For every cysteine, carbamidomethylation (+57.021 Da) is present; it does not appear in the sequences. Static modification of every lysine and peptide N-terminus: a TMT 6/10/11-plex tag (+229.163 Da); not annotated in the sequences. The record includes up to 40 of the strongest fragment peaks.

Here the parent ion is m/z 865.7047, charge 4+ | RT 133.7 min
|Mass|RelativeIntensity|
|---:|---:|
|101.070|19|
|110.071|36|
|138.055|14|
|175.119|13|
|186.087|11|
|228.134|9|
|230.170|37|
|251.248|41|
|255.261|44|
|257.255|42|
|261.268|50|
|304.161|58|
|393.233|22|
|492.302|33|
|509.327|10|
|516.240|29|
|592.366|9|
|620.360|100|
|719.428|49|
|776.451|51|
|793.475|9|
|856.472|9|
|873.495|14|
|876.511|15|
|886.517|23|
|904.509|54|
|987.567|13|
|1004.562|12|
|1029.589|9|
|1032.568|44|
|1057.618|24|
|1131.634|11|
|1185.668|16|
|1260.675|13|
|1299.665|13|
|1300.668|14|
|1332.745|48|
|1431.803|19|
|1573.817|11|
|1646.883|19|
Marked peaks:
175.119: y1+ +R
304.161: y2+ +E
516.240: y4+ +PD
873.495: y5+ +K
1057.618: y7+ +AL
1185.668: y8+ +Q
1332.745: y9+ +F
1431.803: y10+ +V
393.233: b1+ +Y
492.302: b2+ +V
620.360: b3+ +Q
719.428: b4+ +V
776.451: b5+ +G
904.509: b6+ +Q
1032.568: b7+ +Q
1131.634: b8+ +V
1260.675: b9+ +E
856.472: y5-NH3+
592.366: a3+
876.511: a6+
186.087: internal-GQ
228.134: internal-VQ
101.070: Q immonium
110.071: H immonium
230.170: whole tag
Best match: YVQVGQQVETGHEESQVFQALKPDER
Reliability: high, 99%
Modifications: only the fixed ones
Chemical formula: C146[13C]8H241N39[15N]2O49
Precursor mass error: +1.8 ppm
Share of listed intensity explained: 70%
Cleavages seen: 17 of 25
Observed mass: 3458.790 Da
Order taken from the database: T10-Q16, A20-L21, P23-D24

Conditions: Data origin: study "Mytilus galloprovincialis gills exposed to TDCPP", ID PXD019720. Sample from Mytilus galloprovincialis. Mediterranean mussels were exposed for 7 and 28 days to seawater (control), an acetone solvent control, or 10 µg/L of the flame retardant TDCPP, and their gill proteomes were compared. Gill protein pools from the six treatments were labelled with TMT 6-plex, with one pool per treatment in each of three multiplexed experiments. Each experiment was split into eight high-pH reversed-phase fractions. Recorded for this sample: run type: fraction series; material: gills; mixed conditions: control, solvent control (acetone) and TDCPP 10 µg/L at 7 and 28 days; extract: high pH reversed-phase peptide fraction; fraction: fraction 4. Proteins were proteolysed with trypsin. Measurements were performed with LTQ Orbitrap Elite as the instrument.